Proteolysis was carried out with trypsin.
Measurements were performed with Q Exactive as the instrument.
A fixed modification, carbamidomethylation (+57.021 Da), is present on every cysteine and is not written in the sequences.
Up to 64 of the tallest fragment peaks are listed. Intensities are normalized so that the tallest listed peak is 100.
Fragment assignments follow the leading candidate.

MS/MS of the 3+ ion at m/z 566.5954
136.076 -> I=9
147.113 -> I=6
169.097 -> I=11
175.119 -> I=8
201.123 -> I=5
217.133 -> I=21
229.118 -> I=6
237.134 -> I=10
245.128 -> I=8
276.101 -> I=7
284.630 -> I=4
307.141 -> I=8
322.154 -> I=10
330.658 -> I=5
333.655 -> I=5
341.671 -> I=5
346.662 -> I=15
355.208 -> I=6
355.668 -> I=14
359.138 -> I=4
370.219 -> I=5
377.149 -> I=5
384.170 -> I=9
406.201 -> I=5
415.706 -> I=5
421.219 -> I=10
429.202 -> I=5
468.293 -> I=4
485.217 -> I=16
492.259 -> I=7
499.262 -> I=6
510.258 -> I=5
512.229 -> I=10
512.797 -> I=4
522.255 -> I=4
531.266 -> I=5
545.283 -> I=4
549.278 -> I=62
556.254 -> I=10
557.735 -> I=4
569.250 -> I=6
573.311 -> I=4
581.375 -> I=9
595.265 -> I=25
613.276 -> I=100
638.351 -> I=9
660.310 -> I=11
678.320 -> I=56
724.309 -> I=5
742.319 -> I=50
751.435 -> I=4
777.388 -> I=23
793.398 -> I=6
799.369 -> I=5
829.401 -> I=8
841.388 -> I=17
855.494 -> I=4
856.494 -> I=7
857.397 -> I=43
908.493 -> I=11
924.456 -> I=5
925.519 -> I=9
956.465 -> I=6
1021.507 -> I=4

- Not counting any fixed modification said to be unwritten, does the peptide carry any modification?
  Yes, report oxidation on M3 and oxidation on M13.

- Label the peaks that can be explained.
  {"613.276": "b_5", "549.278": "y_5-CH4SO", "678.320": "y_6-CH4SO", "742.319": "y_6", "857.397": "b_7", "595.265": "b_5-H2O", "777.388": "y_7-CH4SO", "217.133": "int PF-CO", "841.388": "y_7", "485.217": "y_3", "346.662": "b_6-H2O²⁺", "355.668": "b_6²⁺", "421.219": "y_3-CH4SO", "237.134": "b_2", "322.154": "y_2", "556.254": "y_4", "512.229": "b_4", "136.076": "Y immonium", "384.170": "b_3", "245.128": "int PF", "307.141": "b_5²⁺", "829.401": "a_7", "175.119": "y_1", "492.259": "y_4-CH4SO", "276.101": "int M[Oxidation]Q", "793.398": "b_7-CH4SO", "229.118": "int VE", "956.465": "b_8", "201.123": "int VE-CO", "724.309": "y_6-H2O", "924.456": "y_8-CH4SO", "377.149": "int M[Oxidation]QT", "429.202": "b_7²⁺", "1021.507": "y_9-CH4SO", "359.138": "int M[Oxidation]QT-H2O"}

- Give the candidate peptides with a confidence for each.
    VHM[Oxidation]QTPFVEGAYM[Oxidation]R - high

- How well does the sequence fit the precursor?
  The calculated m/z is 566.5973, so the error is -3.4 ppm.